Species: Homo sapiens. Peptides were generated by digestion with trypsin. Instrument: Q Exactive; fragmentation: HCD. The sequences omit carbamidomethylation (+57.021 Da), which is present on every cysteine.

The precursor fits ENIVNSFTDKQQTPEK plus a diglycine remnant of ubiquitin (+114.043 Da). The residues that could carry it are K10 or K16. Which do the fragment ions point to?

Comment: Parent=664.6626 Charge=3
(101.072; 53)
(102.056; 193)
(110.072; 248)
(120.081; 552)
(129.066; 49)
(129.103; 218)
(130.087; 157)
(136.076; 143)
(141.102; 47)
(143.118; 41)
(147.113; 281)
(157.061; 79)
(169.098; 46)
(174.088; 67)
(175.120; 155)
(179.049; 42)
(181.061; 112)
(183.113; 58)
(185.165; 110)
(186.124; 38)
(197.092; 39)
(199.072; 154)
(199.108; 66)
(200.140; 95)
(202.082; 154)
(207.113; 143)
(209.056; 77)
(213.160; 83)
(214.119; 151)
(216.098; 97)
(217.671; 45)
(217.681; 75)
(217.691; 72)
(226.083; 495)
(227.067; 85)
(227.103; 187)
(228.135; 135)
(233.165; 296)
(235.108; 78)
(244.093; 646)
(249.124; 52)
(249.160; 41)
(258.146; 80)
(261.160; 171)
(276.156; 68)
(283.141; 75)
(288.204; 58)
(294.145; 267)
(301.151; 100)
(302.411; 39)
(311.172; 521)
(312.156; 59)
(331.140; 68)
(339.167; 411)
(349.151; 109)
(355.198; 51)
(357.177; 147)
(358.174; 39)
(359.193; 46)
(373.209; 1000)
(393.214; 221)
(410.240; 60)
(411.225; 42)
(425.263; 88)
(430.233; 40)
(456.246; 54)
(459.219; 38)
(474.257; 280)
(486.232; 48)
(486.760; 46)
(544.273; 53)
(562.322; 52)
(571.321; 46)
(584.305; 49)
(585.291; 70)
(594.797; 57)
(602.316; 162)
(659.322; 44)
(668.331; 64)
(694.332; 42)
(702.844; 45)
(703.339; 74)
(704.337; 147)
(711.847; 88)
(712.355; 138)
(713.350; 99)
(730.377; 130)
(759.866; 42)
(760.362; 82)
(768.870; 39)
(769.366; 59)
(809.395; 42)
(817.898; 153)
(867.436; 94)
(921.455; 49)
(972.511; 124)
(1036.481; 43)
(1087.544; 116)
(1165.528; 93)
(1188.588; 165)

ENIVNSFTDK(+114.04)QQTPEK, with K10 as the site. y1 at 147.113, y3 at 373.209 and y4 at 474.257 can be explained by K10 but not by K16.

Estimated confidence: almost certain, 99%
Peak labels: [(101.072, "Imm-Q"), (102.056, "a1"), (120.081, "Imm-F"), (129.103, "y1-H2O"), (130.087, "y1-NH3"), (147.113, "y1"), (174.088, "int(NS-CO)"), (185.165, "int(IV-CO)"), (186.124, "int(VN-CO)"), (199.108, "int(TP)"), (200.140, "int(NI-CO)"), (202.082, "int(NS)"), (207.113, "int(SF-CO)"), (213.160, "int(IV)"), (214.119, "int(VN)"), (216.098, "a2"), (226.083, "b2-H2O"), (227.067, "b2-NH3"), (227.103, "int(PE)"), (228.135, "int(NI)"), (235.108, "int(SF)"), (244.093, "b2"), (249.124, "int(FT)"), (258.146, "y2-H2O"), (276.156, "y2"), (283.141, "int(VNS-H2O)"), (301.151, "int(VNS)"), (331.140, "int(NSF-H2O)"), (339.167, "b3-H2O"), (349.151, "int(NSF)"), (355.198, "y3-H2O"), (357.177, "b3"), (358.174, "int(DK(+114.04))"), (373.209, "y3"), (456.246, "b4"), (459.219, "int(TDK(+114.04))"), (474.257, "y4"), (486.232, "int(DK(+114.04)Q)"), (486.760, "y7++"), (544.273, "y8++"), (584.305, "y5-H2O"), (585.291, "y5-NH3"), (594.797, "y9++"), (602.316, "y5"), (659.322, "y10-H2O++"), (668.331, "y10++"), (702.844, "y11-H2O++"), (703.339, "y11-NH3++"), (711.847, "y11++"), (712.355, "y11++ M+1"), (713.350, "y6-NH3"), (730.377, "y6"), (759.866, "b12++"), (760.362, "y12-NH3++"), (768.870, "y12++"), (769.366, "y12++ M+1"), (809.395, "y13-H2O++"), (972.511, "y7"), (1087.544, "y8"), (1188.588, "y9")]